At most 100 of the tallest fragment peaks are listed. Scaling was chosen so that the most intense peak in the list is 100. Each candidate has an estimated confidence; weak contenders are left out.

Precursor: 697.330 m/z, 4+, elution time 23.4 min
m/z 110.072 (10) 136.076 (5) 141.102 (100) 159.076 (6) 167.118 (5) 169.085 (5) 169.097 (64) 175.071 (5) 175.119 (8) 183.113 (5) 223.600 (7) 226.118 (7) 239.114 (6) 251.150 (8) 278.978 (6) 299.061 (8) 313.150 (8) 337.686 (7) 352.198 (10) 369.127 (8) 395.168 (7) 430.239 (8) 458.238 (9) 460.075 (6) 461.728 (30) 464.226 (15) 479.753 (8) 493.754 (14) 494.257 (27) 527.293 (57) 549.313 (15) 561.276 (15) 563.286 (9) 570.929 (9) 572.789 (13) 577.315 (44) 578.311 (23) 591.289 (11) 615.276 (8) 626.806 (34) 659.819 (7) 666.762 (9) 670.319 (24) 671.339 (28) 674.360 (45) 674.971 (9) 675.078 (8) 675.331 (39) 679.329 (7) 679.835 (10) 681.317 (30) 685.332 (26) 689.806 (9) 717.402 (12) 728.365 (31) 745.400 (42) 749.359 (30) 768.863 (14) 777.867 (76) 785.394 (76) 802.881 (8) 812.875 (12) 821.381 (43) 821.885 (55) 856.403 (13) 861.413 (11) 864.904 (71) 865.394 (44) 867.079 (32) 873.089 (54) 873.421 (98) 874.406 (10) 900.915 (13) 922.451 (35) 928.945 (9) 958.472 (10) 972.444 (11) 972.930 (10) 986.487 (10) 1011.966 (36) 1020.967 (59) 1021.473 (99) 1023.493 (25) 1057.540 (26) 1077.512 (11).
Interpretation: APPQTHLPSGASSGTGSASATHGGGSPPGTR with an M+1 precursor
Probability: 0.90
PTMs: none | Formula: C114H181N39O43 | Bond coverage: 22 of 30 | From protein: Large proline-rich protein BAG6 (BAG6, P46379) | Organism: Homo sapiens | Observed mass: 2785.291 Da (M+1 peak)
Peak annotations: immonium H = 110.07, a2 = 141.10, internal AS = 159.08, b2 = 169.10, internal SS = 175.07, y1 = 175.12, internal PQ = 226.12, internal TH = 239.11, internal HL = 251.15, internal PSGA = 313.15, internal THL = 352.20, y4 = 430.24, y10++ = 461.73, internal PQTH = 464.23, b10++ = 493.75, b10++ 13C = 494.26, y5 = 527.29, internal PPQTH = 561.28, b12++ = 572.79, y13++ = 591.29, b6-NH3 = 615.28, y14++ = 626.81, y15++ = 670.32, y7 = 671.34, internal PPQTHL = 674.36, y30++++ = 679.33, a7 = 717.40, y8 = 728.37, b7 = 745.40, y17++ = 749.36, y18-H2O++ = 768.86, y18++ = 777.87, y9 = 785.39, b18++ = 802.88, y19-NH3++ = 812.88, y19++ = 821.38, y19++ 13C = 821.89, y20++ = 864.90, y29+++ = 873.09, b20-NH3++ = 873.42, y10 = 922.45, y22++ = 928.95, y23++ = 972.44, b10 = 986.49, y24-H2O++ = 1011.97, y24++ = 1020.97, y24++ 13C = 1021.47, y11 = 1023.49, b11 = 1057.54, y25++ = 1077.51

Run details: Taxon: Homo sapiens. Protease: trypsin. The technique used to fragment the peptides was HCD.